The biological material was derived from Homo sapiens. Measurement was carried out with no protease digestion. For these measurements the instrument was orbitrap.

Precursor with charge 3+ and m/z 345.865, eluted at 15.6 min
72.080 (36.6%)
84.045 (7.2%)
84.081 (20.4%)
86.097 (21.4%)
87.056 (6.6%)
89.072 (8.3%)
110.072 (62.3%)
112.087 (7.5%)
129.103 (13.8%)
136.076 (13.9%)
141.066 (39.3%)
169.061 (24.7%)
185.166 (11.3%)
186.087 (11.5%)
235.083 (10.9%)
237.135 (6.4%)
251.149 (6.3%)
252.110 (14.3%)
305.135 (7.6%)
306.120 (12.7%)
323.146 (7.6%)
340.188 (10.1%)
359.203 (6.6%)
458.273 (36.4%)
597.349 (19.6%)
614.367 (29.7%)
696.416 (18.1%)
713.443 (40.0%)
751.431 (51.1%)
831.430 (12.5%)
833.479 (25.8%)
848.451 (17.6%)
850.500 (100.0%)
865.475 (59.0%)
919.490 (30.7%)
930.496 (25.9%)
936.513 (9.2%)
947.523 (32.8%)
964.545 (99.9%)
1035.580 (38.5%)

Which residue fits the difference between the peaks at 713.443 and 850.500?
Gap 137.057: histidine (H), residue mass 137.059.

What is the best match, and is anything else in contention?
#1 ANHVRPRSV (0.99)

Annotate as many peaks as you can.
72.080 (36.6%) [immonium V]
84.045 (7.2%) [n/a]
84.081 (20.4%) [n/a]
86.097 (21.4%) [n/a]
87.056 (6.6%) [immonium N]
89.072 (8.3%) [n/a]
110.072 (62.3%) [immonium H]
112.087 (7.5%) [immonium R-NH3]
129.103 (13.8%) [n/a]
136.076 (13.9%) [n/a]
141.066 (39.3%) [n/a]
169.061 (24.7%) [b2-NH3]
185.166 (11.3%) [n/a]
186.087 (11.5%) [b2]
235.083 (10.9%) [n/a]
237.135 (6.4%) [int(HV)]
251.149 (6.3%) [n/a]
252.110 (14.3%) [int(NH)]
305.135 (7.6%) [b3-H2O]
306.120 (12.7%) [b3-NH3]
323.146 (7.6%) [b3]
340.188 (10.1%) [prec-NH3+++]
359.203 (6.6%) [n/a]
458.273 (36.4%) [y4]
597.349 (19.6%) [y5-NH3]
614.367 (29.7%) [n/a]
696.416 (18.1%) [y6-NH3]
713.443 (40.0%) [y6]
751.431 (51.1%) [n/a]
831.430 (12.5%) [n/a]
833.479 (25.8%) [y7-NH3]
848.451 (17.6%) [n/a]
850.500 (100.0%) [y7]
865.475 (59.0%) [n/a]
919.490 (30.7%) [n/a]
930.496 (25.9%) [n/a]
936.513 (9.2%) [n/a]
947.523 (32.8%) [y8-NH3]
964.545 (99.9%) [y8]
1035.580 (38.5%) [prec]

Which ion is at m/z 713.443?
The annotation at m/z 713.443 is y6, which stands for the last 6 residues (VRPRSV), charge 1+.